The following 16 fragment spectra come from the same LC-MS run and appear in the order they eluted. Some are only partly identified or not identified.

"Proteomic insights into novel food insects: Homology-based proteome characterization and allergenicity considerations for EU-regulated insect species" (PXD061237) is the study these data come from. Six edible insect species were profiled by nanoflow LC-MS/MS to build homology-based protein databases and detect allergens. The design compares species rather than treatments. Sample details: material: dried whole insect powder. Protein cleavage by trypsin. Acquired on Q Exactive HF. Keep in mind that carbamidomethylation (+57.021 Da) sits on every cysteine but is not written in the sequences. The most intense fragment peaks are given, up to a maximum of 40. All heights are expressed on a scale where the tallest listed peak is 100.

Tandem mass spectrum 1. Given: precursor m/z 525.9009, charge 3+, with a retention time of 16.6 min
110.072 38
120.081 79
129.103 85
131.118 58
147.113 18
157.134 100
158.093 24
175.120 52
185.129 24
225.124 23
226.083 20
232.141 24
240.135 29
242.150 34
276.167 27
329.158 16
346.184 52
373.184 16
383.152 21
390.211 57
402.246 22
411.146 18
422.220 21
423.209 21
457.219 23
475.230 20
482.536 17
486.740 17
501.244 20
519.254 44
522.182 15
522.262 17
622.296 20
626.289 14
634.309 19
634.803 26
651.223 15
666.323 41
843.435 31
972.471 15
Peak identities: imm(F) = 120.081, y1-NH3 = 158.093, y1 = 175.120, b2-NH3 = 225.124, b2 = 242.150, y2 = 276.167, y3-NH3 = 373.184, y3 = 390.211, internal E(al)KE = 411.146, y4-H2O = 501.244, y4 = 519.254, y5 = 666.323
Sequences that fit:
* IQEKEEEFENTR with an aluminium ion in place of three protons (+23.958 Da) (unlocalised) [0.90]

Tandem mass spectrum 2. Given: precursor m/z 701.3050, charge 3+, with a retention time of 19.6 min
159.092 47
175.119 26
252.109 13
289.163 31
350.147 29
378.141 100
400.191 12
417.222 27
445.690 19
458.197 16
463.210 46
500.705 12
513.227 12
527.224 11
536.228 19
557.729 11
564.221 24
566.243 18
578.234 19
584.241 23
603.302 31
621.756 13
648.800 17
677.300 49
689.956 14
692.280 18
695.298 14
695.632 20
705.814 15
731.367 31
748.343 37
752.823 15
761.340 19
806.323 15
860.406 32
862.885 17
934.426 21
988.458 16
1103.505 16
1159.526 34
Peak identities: imm(W) = 159.092, y1 = 175.119, b8(2+) = 445.690, y4 = 463.210, b9(2+) = 527.224, y5 = 578.234, b10(2+) = 584.241, y6 = 677.300, parent-NH3(3+) = 695.298, parent-NH3(3+) iso1 = 695.632, y7 = 748.343, y8 = 934.426
Sequences that fit:
* GAVHNHCNYNWAVDCGAR via the M+1 peak [0.90]
Molecular formula: C87H125N31O27S2
Share of listed intensity explained: 35%

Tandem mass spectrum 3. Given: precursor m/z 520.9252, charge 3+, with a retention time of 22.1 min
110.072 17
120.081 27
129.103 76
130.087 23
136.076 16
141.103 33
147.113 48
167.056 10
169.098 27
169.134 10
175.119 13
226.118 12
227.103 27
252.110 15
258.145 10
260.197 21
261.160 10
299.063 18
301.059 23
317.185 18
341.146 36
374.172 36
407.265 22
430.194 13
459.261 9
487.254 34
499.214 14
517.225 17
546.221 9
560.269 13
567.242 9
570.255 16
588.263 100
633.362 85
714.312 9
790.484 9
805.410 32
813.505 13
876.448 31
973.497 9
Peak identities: imm(F) = 120.081, y1-H2O = 129.103, y1-NH3 = 130.087, internal AP-CO = 141.103, y1 = 147.113, internal AP = 169.098, internal PAG = 226.118, internal PE = 227.103, b3 = 258.145, y2 = 260.197, internal FI = 261.160, y5(2+) = 317.185, internal PAGD = 341.146, internal PEF = 374.172, y3 = 407.265, b5 = 430.194, y9(2+) = 487.254, b6-H2O = 499.214, b6 = 517.225, a7 = 560.269, internal PAGDPE = 567.242, b7-H2O = 570.255, b7 = 588.263, y5 = 633.362, y7 = 805.410, y8 = 876.448, y9 = 973.497
Sequences that fit:
* SIGGDSAPAGDPEFIK [0.75]

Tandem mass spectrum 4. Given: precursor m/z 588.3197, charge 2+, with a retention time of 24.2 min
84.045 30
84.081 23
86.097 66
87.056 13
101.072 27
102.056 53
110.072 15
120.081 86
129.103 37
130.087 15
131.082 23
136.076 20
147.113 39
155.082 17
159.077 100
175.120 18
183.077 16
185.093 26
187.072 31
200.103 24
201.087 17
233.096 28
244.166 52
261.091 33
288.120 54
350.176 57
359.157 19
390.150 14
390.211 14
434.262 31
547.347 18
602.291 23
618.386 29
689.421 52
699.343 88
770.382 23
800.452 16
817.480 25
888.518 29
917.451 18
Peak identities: imm(E-H2O) = 84.045, imm(K-NH3) = 84.081, imm(L/I) = 86.097, imm(Q) = 101.072, imm(E) = 102.056, y1-H2O = 129.103, y1-NH3 = 130.087, a2 = 131.082, y1 = 147.113, b2 = 159.077, b3 = 288.120, b4 = 359.157, y4 = 434.262, y5 = 547.347, y6 = 618.386, y7 = 689.421, y8-NH3 = 800.452, y8 = 817.480, y9 = 888.518
Sequences that fit:
* TGEAQAALSSIK [0.99]
Molecular formula: C49H86N14O19
Share of listed intensity explained: 52%

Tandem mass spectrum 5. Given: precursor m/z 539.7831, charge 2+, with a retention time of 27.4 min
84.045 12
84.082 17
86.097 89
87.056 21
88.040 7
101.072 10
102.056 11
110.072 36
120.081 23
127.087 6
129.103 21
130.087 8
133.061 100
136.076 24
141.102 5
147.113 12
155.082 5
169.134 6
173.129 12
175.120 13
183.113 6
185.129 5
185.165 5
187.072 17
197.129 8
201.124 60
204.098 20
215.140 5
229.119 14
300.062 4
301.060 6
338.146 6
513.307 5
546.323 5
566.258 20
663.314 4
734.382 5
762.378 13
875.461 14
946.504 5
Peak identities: imm(E-H2O) = 84.045, imm(L/I) = 86.097, imm(N) = 87.056, a1 = 88.040, imm(E) = 102.056, imm(H) = 110.072, y1 = 133.061, internal PV-CO = 169.134, internal LA = 185.129, y2-NH3 = 187.072, internal PV = 197.129, a2 = 201.124, y2 = 204.098, b2 = 229.119, internal EAH = 338.146, y5 = 513.307, b5 = 566.258, b6 = 663.314, a7 = 734.382, b7 = 762.378, b8 = 875.461, b9 = 946.504
Sequences that fit:
* DLEAHPVLAN [0.99]
Molecular formula: C47H75N13O16
Share of listed intensity explained: 72%

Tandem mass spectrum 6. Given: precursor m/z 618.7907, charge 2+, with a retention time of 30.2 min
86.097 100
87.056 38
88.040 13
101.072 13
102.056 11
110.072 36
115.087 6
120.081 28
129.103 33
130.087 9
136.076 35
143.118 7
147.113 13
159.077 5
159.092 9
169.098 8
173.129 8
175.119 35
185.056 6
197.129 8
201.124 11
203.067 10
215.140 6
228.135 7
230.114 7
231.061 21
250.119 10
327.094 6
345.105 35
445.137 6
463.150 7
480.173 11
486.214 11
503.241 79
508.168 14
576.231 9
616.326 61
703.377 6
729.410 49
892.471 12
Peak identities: imm(L/I) = 86.097, imm(N) = 87.056, a1 = 88.040, imm(Y) = 136.076, internal PA = 169.098, y1 = 175.119, a2 = 203.067, b2 = 231.061, b3-H2O = 327.094, b3 = 345.105, a4 = 480.173, y4-NH3 = 486.214, y4 = 503.241, b4 = 508.168, y5 = 616.326, y6 = 729.410, y7 = 892.471
Sequences that fit:
* N(deam)DNYILPACR [0.98]
Molecular formula: C52H81N15O18S
Share of listed intensity explained: 67%

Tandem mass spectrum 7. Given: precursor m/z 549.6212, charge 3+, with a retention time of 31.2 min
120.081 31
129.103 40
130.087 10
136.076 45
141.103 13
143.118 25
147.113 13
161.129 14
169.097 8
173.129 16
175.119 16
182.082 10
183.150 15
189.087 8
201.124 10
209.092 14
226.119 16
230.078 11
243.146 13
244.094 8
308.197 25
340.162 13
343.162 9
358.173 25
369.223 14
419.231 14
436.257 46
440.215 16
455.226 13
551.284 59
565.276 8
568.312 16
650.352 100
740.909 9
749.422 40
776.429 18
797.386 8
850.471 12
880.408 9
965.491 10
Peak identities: no ion series assigned
Sequences that fit: not identified

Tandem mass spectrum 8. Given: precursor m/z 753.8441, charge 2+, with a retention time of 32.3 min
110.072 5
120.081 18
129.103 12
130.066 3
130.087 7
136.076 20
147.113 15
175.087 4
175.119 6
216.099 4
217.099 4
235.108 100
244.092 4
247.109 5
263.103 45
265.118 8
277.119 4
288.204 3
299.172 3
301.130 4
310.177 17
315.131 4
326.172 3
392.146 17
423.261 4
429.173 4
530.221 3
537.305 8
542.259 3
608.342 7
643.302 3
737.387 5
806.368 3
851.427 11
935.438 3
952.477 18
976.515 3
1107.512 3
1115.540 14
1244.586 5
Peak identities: imm(F) = 120.081, y1-H2O = 129.103, y1-NH3 = 130.087, imm(Y) = 136.076, y1 = 147.113, internal TN = 216.099, a2 = 235.108, internal NE = 244.092, internal YT-H2O = 247.109, b2 = 263.103, internal YT = 265.118, internal FQ(deam) = 277.119, internal ANI = 299.172, y2 = 310.177, internal NEA = 315.131, b3 = 392.146, y3 = 423.261, internal NEAN = 429.173, y4 = 537.305, y5 = 608.342, y6 = 737.387, y7 = 851.427, y8 = 952.477, y9 = 1115.540, y10 = 1244.586
Sequences that fit:
* DFQ(deam)YTNEANIYK [0.99]
Molecular formula: C68H95N15O24
Share of listed intensity explained: 87%

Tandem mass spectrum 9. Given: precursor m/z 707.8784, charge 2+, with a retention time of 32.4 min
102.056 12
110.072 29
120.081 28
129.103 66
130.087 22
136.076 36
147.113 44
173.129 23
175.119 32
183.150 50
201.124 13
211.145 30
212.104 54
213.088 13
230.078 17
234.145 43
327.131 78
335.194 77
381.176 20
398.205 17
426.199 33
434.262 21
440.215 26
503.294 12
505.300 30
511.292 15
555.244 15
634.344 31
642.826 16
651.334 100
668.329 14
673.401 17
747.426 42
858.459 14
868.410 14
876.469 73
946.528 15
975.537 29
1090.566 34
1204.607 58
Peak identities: no ion series assigned
Sequences that fit: unidentified

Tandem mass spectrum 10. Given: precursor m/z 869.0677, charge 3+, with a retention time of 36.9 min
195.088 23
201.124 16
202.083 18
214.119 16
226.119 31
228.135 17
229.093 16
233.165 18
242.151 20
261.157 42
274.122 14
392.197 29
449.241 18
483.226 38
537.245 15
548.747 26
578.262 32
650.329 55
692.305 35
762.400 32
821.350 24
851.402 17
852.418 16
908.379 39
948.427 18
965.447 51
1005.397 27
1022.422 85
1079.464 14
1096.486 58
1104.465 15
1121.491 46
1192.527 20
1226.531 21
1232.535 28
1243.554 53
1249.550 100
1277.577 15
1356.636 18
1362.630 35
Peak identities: b2 = 195.088, internal IS = 201.124, internal SN = 202.083, internal NI = 228.135, internal NN = 229.093, internal IGA = 242.151, y2 = 261.157, y3 = 392.197, b9(2+) = 483.226, b5 = 537.245, b10(2+) = 548.747, y5 = 578.262, b6 = 650.329, y6 = 692.305, b8 = 851.402, b9-NH3 = 948.427, b9 = 965.447, b10-NH3 = 1079.464, b10 = 1096.486, y10-NH3 = 1104.465, y10 = 1121.491, y11 = 1192.527, b11-NH3 = 1226.531, y12-NH3 = 1232.535, b11 = 1243.554, y12 = 1249.550, b12 = 1356.636, y13 = 1362.630
Sequences that fit:
* GHLDNISNNMFIGATNAE(me)NGEMNK [0.35]

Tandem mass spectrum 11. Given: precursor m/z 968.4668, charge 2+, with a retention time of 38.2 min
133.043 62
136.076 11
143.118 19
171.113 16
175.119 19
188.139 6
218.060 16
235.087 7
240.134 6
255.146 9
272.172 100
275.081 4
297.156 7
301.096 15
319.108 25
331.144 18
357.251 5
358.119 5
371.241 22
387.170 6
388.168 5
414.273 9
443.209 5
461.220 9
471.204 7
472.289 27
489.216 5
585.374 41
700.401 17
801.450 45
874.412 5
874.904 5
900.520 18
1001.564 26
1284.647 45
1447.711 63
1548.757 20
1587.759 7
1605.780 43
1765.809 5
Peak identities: imm(C(cam)) = 133.043, imm(Y) = 136.076, a2 = 143.118, b2 = 171.113, y1 = 175.119, internal CG = 218.060, y2-NH3 = 255.146, y2 = 272.172, internal CGT-H2O = 301.096, internal CGT = 319.108, b3 = 331.144, y3 = 371.241, b4 = 388.168, a5 = 461.220, b5-H2O = 471.204, y4 = 472.289, b5 = 489.216, y5 = 585.374, y6 = 700.401, y7 = 801.450, y16-H2O(2+) = 874.412, y16-NH3(2+) = 874.904, y8 = 900.520, y9 = 1001.564, y12 = 1284.647, y13 = 1447.711, y14 = 1548.757, y15-H2O = 1587.759, y15 = 1605.780, y16 = 1765.809
Sequences that fit:
* GLCGTYD(-h2o)GETVTDLTVPR [0.70]
* GLCGTYDGE(-h2o)TVTDLTVPR [0.20]
The doubt is over which residue is modified.

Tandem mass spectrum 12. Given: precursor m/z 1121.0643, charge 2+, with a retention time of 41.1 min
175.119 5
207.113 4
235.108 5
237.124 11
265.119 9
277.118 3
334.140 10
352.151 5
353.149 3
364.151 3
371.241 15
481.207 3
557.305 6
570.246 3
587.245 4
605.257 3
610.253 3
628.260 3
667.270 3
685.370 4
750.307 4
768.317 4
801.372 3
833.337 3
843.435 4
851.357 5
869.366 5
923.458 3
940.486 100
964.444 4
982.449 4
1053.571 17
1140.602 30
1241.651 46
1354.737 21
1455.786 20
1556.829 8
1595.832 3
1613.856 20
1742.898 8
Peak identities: y1 = 175.119, internal SF-CO = 207.113, internal SF = 235.108, a2 = 237.124, b2 = 265.119, internal FE = 277.118, b3-H2O = 334.140, b3 = 352.151, internal SFE = 364.151, y3 = 371.241, b4-H2O = 481.207, y5 = 557.305, b5-H2O = 610.253, b5 = 628.260, b6-H2O = 667.270, y6 = 685.370, b7-H2O = 768.317, y8 = 843.435, b8-H2O = 869.366, y9-NH3 = 923.458, y9 = 940.486, b9-H2O = 982.449, y10 = 1053.571, y11 = 1140.602, y12 = 1241.651, y13 = 1354.737, y14 = 1455.786, y15 = 1556.829, y16-H2O = 1595.832, y16 = 1613.856, y17 = 1742.898
Sequences that fit:
* TYSFEGTTLTSLPGTQGEPVR [0.99]
Molecular formula: C98H153N25O35
Share of listed intensity explained: 93%

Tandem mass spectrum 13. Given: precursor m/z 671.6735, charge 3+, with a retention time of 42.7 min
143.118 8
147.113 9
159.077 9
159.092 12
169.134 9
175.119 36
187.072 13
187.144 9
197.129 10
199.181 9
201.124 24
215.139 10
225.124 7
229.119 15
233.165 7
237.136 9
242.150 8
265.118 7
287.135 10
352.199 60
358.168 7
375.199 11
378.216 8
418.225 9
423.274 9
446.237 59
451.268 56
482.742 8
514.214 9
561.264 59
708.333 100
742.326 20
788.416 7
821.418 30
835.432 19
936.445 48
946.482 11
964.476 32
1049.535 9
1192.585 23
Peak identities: y1 = 147.113, a2 = 187.144, b2-H2O = 197.129, b2 = 215.139, y4(2+) = 225.124, b8(2+) = 482.742, y14(2+) = 835.432, y8 = 936.445, b8-H2O = 946.482, b8 = 964.476, y9 = 1049.535
Sequences that fit:
* LTEYLRMGLEDRSSQSK [0.30]

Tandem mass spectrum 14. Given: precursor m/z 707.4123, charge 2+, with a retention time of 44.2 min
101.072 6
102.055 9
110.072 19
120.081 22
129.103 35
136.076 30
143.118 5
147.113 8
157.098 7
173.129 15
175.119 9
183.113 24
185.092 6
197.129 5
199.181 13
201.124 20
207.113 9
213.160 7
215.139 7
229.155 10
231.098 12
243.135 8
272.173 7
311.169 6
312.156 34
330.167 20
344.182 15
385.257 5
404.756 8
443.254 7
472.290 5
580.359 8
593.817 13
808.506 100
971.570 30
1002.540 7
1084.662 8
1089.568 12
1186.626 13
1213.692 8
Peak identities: imm(E) = 102.055, imm(Y) = 136.076, a2 = 173.129, b2-H2O = 183.113, b2 = 201.124, internal VL = 213.160, internal EL-CO = 215.139, y2 = 229.155, internal TE = 231.098, internal EL = 243.135, b3-H2O = 312.156, b3 = 330.167, internal TEL = 344.182, y3 = 385.257, y7(2+) = 404.756, b4 = 443.254, internal PNVLR = 580.359, y7 = 808.506, y8 = 971.570, y9 = 1084.662, y10 = 1213.692
Sequences that fit:
* VTELYPNVLRPL [0.99]
Molecular formula: C66H108N16O18
Share of listed intensity explained: 65%

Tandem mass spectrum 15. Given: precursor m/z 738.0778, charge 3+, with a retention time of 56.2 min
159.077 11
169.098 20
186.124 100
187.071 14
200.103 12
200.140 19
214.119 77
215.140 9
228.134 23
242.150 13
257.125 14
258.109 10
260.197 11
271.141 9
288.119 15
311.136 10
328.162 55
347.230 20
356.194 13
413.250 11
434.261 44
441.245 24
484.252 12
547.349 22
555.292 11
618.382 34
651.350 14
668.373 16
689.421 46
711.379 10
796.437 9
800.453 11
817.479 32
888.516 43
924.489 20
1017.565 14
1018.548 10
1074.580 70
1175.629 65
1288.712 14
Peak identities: internal TG = 159.077, a2 = 186.124, internal GE = 187.071, internal AQ = 200.103, internal NI-CO = 200.140, b2 = 214.119, internal LT = 215.140, internal NI = 228.134, internal LQ = 242.150, internal QQ = 257.125, internal GEA = 258.109, y2 = 260.197, internal AQA = 271.141, internal TGE = 288.119, b3-NH3 = 311.136, b3 = 328.162, y3 = 347.230, internal GGLQ = 356.194, a4 = 413.250, y4 = 434.261, b4 = 441.245, y5 = 547.349, b6 = 555.292, y6 = 618.382, b7-NH3 = 651.350, b7 = 668.373, y7 = 689.421, b8 = 796.437, y8-NH3 = 800.453, y8 = 817.479, y9 = 888.516, b9 = 924.489, y10 = 1017.565, y11 = 1074.580, y12 = 1175.629, y13 = 1288.712
Sequences that fit:
* NVNIGGLQQLTGEAQAALSSIK [0.99]
Molecular formula: C94H162N28O33
Share of listed intensity explained: 95%

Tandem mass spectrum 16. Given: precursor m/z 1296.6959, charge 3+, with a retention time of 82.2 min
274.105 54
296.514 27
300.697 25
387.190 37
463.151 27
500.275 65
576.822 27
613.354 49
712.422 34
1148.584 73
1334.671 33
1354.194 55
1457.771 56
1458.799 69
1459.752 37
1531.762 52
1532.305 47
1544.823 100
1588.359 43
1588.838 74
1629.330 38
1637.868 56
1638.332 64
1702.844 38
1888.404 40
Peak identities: b3 = 274.105, b4 = 387.190, b5 = 500.275, b6 = 613.354, b7 = 712.422, y10 = 1148.584, y25(2+) = 1354.194, y13 = 1457.771, y28(2+) = 1532.305, y14 = 1544.823, y29(2+) = 1588.838, y30-H2O(2+) = 1629.330, y30(2+) = 1638.332
Sequences that fit:
* SADILIVLEQVTGN(deam)AETVKDFVSPIVSQLTQELSSR [0.70]
* SADILIVLEQVTGNAETVKDFVSPIVSQLTQELSSR via the M+1 peak [0.05]
A deamidated peptide is hard to tell from a heavier isotope of the unmodified one.